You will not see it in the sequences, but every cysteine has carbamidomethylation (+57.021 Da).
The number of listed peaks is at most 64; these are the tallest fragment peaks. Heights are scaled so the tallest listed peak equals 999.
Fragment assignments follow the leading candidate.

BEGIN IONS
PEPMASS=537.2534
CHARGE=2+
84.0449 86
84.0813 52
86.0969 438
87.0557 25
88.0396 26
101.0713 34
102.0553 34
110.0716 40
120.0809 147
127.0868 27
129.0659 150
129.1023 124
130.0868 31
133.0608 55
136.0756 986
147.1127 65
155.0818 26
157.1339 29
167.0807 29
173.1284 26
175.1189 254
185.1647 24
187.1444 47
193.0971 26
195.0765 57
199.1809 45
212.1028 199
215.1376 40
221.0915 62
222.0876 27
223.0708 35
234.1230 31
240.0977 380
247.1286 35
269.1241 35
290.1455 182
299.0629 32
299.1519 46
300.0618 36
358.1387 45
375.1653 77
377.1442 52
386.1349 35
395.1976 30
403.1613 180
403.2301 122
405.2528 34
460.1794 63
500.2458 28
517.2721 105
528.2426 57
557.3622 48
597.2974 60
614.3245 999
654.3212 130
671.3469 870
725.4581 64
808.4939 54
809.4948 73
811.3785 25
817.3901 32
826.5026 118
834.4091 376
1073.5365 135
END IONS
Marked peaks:
- 175.1189: y(1)
- 290.1455: y(2)
- 403.2301: y(3)
- 517.2721: y(4)
- 614.3245: y(5)
- 671.3469: y(6)
- 834.4091: y(7)
- 240.0977: b(2)
- 403.1613: b(3)
- 460.1794: b(4)
- 500.2458: y(4)-NH3
- 597.2974: y(5)-NH3
- 299.1519: y(5)-NH3++
- 654.3212: y(6)-NH3
- 817.3901: y(7)-NH3
- 222.0876: b(2)-H2O
- 223.0708: b(2)-NH3
- 386.1349: b(3)-NH3
- 84.0449: a(1)
- 212.1028: a(2)
- 375.1653: a(3)
- 528.2426: parent-H2O++
- 127.0868: int(GP-CO)
- 155.0818: int(GP)
- 193.0971: int(YG-CO)
- 221.0915: int(YG)
- 269.1241: int(GPN)
- 86.0969: imm L/I
- 87.0557: imm N
- 88.0396: imm D
- 101.0713: imm Q
- 136.0756: imm Y
Interpretation: (-17.03)-QQYGPNLDR
Conf.: 0.99
Modified residues: cyclisation to pyroglutamate on the N-terminus
Precursor mass error: -1.4 ppm
Cleavages seen: 7 of 8

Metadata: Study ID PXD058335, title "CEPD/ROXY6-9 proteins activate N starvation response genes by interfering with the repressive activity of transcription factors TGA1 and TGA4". Origin (species): Arabidopsis thaliana. Experimental condition: strain: Col-0; material: root; treatment: biotin 150 µM, 1 h; extract: streptavidin pull-down of biotinylated proteins. Enzyme: trypsin. Instrument of acquisition: Q Exactive HF. Note that fragments of known charge are reported as if singly charged.